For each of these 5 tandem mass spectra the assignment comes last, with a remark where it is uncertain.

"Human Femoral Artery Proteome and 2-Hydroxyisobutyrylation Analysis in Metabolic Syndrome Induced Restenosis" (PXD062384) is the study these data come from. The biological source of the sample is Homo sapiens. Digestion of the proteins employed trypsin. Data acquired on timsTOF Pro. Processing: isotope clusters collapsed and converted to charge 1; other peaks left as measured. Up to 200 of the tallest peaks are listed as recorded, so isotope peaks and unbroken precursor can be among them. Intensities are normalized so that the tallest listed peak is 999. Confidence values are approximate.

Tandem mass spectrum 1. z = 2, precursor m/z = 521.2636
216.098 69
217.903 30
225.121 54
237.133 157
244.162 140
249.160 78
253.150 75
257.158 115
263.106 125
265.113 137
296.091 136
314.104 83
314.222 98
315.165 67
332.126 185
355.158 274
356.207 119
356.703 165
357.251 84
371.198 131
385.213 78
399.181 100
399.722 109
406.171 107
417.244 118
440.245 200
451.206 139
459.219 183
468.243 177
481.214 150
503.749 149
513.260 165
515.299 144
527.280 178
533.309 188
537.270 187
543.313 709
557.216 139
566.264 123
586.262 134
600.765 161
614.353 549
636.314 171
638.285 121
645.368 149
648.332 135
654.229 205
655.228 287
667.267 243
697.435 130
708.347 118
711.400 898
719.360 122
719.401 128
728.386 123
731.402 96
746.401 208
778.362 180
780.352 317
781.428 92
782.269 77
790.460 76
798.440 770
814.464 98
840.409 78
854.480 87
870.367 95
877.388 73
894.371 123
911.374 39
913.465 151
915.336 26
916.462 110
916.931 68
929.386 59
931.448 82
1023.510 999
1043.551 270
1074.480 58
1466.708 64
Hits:
* QDSPAGELPK, probability 99%
PTMs: none
Calculated monoisotopic mass: 1040.5138 Da
Residues whose order the peaks leave open: G6-E7, P9-K10
Annotation: 216.10 = a2; 244.16 = y2; 314.10 = b3-NH3; 356.21 = y7++; 357.25 = y3; 399.72 = y8++; 468.24 = internal PAGEL; 543.31 = y5; 614.35 = y6; 667.27 = b7-H2O; 711.40 = y7; 780.35 = b8-H2O; 798.44 = y8; 913.47 = y9

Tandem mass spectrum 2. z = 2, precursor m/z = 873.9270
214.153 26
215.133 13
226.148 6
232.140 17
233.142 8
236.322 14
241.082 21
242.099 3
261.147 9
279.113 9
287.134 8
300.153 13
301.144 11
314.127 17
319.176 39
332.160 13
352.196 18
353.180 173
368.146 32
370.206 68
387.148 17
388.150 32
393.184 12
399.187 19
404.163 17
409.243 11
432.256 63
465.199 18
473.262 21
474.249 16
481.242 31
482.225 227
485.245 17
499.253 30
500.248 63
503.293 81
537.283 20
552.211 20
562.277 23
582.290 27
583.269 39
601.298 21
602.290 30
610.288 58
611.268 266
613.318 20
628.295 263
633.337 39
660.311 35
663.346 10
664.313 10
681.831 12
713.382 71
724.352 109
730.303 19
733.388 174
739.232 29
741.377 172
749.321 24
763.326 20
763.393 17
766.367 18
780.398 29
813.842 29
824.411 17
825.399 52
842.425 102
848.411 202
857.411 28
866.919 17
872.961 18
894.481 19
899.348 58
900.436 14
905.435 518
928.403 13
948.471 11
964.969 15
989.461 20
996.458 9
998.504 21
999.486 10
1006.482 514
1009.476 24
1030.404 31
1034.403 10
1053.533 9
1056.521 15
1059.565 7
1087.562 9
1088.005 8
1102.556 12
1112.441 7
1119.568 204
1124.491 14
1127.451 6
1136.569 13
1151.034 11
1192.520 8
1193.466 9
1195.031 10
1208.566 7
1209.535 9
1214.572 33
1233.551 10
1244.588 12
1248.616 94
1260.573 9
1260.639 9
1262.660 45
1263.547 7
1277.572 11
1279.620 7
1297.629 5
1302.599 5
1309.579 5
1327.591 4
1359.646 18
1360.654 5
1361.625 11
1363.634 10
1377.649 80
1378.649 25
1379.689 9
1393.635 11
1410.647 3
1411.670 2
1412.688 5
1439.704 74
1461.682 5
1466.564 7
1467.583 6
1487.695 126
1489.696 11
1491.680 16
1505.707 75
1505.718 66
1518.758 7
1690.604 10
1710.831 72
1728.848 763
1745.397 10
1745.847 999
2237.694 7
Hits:
* QQLEEQKNAPMFQR, probability 80%
* QLQEEQKNAPMFQR, probability 5%
The peaks leave doubt about the order of one residue pair.
Annotation for the leading candidate: 352.20 = b3-H2O; 353.18 = b3-NH3; 370.21 = b3; 387.15 = internal EEQ; 481.24 = b4-H2O; 482.23 = b4-NH3; 499.25 = b4; 500.25 = internal EQKN; 610.29 = b5-H2O; 611.27 = b5-NH3; 628.30 = b5; 998.50 = b8; 1102.56 = y9-NH3; 1119.57 = y9; 1248.62 = y10; 1279.62 = b11-H2O; 1297.63 = b11; 1359.65 = y11-H2O; 1360.65 = y11-H2O isotope; 1377.65 = y11; 1378.65 = y11 isotope

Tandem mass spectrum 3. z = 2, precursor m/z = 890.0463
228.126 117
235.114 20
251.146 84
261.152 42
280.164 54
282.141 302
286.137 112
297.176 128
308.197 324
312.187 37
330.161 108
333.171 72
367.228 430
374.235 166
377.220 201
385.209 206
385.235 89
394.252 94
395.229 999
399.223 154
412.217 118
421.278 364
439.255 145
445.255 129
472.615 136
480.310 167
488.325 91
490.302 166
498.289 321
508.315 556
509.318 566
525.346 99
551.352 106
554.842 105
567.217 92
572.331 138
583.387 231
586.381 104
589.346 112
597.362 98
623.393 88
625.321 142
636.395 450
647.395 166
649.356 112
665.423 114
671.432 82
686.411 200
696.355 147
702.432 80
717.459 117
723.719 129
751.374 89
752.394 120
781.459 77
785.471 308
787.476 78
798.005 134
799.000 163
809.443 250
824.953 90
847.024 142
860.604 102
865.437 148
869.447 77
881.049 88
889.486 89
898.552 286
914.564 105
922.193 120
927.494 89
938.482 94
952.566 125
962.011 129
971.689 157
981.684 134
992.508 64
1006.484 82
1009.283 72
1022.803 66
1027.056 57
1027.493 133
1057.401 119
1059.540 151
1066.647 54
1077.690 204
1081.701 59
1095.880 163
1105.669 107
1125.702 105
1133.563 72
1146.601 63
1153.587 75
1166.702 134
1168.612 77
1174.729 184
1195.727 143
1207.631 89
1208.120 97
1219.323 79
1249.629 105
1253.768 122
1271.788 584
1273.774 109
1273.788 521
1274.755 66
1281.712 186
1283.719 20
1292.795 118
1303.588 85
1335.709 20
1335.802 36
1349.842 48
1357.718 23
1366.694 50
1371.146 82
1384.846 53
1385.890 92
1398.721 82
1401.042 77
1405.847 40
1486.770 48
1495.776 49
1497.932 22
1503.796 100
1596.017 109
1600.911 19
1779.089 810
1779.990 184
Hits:
* SPPILPPHLLQVILNK, probability 99%
PTMs: none
Calculated monoisotopic mass: 1778.0818 Da
Residues whose order the peaks leave open: S1-P2, H8-L9, L10-Q11, N15-K16
Annotation: 261.15 = y2; 282.14 = b3; 308.20 = internal PPI; 374.24 = y3; 377.22 = b4-H2O; 395.23 = b4; 421.28 = internal PPIL; 445.26 = internal LPPH; 490.30 = b5-H2O; 508.32 = b5; 586.38 = y5; 589.35 = internal PHLLQ; 597.36 = b11++; 636.40 = y11++; 702.43 = b7; 798.01 = y14++; 881.05 = precursor-H2O++; 952.57 = b9; 1077.69 = y9; 1174.73 = y10; 1271.79 = y11; 1274.76 = b12-H2O; 1292.80 = b12; 1384.85 = y12; 1405.85 = b13; 1497.93 = y13; 1779.09 = precursor

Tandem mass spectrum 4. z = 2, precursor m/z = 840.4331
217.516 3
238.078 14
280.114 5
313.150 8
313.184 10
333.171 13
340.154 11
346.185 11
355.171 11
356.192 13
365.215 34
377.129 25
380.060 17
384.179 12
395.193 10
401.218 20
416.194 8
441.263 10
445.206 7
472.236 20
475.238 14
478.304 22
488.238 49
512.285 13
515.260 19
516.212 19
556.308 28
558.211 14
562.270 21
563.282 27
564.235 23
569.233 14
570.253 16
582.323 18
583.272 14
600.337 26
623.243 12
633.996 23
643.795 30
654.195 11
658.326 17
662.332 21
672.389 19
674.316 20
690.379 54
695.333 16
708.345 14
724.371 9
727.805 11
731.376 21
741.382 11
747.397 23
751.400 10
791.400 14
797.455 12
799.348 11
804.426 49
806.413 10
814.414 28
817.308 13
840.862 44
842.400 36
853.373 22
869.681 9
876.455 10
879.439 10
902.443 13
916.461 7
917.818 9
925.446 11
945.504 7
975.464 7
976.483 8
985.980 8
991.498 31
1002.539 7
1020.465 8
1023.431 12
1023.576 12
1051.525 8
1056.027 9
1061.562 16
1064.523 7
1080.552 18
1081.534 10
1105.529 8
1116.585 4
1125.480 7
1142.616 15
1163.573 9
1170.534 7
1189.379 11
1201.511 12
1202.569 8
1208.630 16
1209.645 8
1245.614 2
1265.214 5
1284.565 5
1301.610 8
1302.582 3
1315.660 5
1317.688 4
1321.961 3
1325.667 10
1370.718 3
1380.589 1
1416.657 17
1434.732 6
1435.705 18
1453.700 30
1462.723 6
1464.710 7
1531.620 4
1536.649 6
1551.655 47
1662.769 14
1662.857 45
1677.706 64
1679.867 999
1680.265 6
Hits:
* VKEDKFENPDLFAK, probability 90%
PTMs: none
Calculated monoisotopic mass: 1678.8566 Da
Residues whose order the peaks leave open: V1-E3, P9-D10, A13-K14
Annotation: 365.22 = y3; 472.24 = b4; 478.30 = y4; 582.32 = b5-H2O; 600.34 = b5; 658.33 = b11++; 662.33 = y11++; 690.38 = y6; 747.40 = b6; 804.43 = y7; 876.46 = b7; 1080.55 = y9; 1202.57 = b10; 1208.63 = y10; 1315.66 = b11; 1434.73 = a12; 1462.72 = b12; 1679.87 = precursor

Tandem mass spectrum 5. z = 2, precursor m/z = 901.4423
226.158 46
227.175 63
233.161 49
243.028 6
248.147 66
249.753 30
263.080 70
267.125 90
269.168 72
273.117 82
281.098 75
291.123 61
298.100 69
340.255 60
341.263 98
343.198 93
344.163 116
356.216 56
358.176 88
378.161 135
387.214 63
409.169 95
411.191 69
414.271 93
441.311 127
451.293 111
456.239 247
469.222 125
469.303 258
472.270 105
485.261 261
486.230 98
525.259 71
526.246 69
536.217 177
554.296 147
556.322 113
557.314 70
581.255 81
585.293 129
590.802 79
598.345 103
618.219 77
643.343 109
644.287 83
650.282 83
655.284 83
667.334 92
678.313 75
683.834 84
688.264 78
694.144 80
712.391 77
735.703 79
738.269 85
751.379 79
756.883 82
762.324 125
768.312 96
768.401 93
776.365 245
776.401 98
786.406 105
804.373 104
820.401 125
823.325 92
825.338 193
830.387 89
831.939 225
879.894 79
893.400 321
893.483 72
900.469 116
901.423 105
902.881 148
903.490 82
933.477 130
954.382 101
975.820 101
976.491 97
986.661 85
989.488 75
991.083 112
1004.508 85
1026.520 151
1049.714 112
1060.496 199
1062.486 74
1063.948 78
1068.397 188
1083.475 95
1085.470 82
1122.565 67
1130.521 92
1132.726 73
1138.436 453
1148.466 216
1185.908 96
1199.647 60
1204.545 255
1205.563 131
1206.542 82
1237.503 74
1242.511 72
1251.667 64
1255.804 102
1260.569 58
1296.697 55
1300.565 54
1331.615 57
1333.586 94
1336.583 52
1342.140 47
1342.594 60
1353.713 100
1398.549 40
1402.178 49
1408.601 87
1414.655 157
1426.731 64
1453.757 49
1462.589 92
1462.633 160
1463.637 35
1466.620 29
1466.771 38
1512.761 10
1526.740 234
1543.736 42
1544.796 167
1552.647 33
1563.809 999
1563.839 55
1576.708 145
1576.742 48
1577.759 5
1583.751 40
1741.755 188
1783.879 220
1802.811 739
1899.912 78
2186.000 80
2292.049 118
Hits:
* LLLEEGSFHPLGMSGAGS, probability 90%
PTMs: none
Calculated monoisotopic mass: 1800.8716 Da
Residues whose order the peaks leave open: G6-S7, F8-H9, P10-M13, S14-A16, G17-S18
Annotation: 227.18 = b2; 273.12 = y4-H2O; 340.26 = b3; 378.16 = y5; 441.31 = a4; 451.29 = b4-H2O; 469.30 = b4; 598.35 = b5; 776.37 = y9; 820.40 = b16++; 1026.52 = b9; 1060.50 = y11; 1204.55 = y13; 1333.59 = y14; 1462.63 = y15; 1463.64 = y15 isotope